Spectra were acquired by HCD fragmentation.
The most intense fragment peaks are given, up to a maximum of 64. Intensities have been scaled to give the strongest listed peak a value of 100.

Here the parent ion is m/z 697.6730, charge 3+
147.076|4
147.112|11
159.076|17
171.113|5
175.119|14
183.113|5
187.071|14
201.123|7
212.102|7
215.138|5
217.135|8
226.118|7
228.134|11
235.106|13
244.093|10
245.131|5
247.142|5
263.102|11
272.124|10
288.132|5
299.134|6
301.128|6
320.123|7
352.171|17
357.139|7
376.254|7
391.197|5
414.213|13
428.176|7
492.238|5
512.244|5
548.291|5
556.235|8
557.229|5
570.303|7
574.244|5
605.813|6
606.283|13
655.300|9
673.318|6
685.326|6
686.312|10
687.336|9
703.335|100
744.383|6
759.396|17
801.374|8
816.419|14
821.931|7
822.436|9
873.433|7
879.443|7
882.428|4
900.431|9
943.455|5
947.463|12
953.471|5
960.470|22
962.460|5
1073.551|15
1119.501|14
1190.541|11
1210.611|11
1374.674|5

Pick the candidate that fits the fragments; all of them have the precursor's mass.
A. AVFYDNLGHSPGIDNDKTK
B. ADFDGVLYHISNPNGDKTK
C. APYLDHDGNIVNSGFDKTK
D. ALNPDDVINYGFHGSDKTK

Answer: B

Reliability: 99%
What each peak is: y1 147.112; y3 376.254; y7 759.396; y8 873.433; y9 960.470; y10 1073.551; y11 1210.611; y11++ 605.813; y12++ 687.336; y15++ 821.931; y16++ 879.443; b2 187.071; y9-NH3 943.455; a2 159.076; internal DGV 272.124; internal SNP 299.134; internal FDG 320.123; internal LYH 414.213; internal PNGDK 512.244; y15++ isotope 822.436